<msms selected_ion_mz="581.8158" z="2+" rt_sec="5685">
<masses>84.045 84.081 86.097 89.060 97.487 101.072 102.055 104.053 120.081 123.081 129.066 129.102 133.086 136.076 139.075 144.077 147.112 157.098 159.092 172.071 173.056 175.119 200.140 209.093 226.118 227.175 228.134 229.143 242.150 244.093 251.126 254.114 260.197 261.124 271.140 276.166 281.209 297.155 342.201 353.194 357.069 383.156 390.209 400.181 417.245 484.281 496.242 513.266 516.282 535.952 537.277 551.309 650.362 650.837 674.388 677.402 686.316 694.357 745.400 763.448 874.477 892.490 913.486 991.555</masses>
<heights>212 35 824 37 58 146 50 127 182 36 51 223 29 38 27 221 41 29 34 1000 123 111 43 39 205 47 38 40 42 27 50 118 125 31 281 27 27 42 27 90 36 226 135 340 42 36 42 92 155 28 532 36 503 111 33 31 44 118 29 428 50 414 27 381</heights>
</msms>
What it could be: {"(+43.01)-QVELLFNTR": 0.99}
Theoretical neutral mass: 1161.6142 Da | Mass error: +2.4 ppm | Explained intensity: 73% | From protein: General transcription factor II-I repeat domain-containing protein 1 (GTF2IRD1, Q9UHL9) | Location: 568-576 | Species: Homo sapiens | Residues whose order the peaks leave open: none
Identified fragments: {"175.119": "y1+ +R", "276.166": "y2+ +T", "390.209": "y3+ +N", "537.277": "y4+ +F", "650.362": "y5+ +L", "763.448": "y6+ +L", "892.490": "y7+ +E", "991.555": "y8+ +V", "172.071": "b1+ +(+43.01)-Q", "271.140": "b2+ +V", "400.181": "b3+ +E", "513.266": "b4+ +L", "874.477": "y7-H2O+", "254.114": "b2-NH3+", "383.156": "b3-NH3+", "496.242": "b4-NH3+", "144.077": "a1+", "227.175": "LL internal", "342.201": "VEL internal", "84.045": "imm(E-H2O)", "86.097": "imm(L/I)", "101.072": "imm(Q)", "102.055": "imm(E)", "120.081": "imm(F)"}

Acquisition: The sample was prepared from Homo sapiens. Conditions of this sample: strain: U2OS; treatment: hydroxyurea; time: 2 h; extract: His10-SUMO-2 conjugate purification (denaturing). Protease: trypsin. Peptide fragmentation: HCD.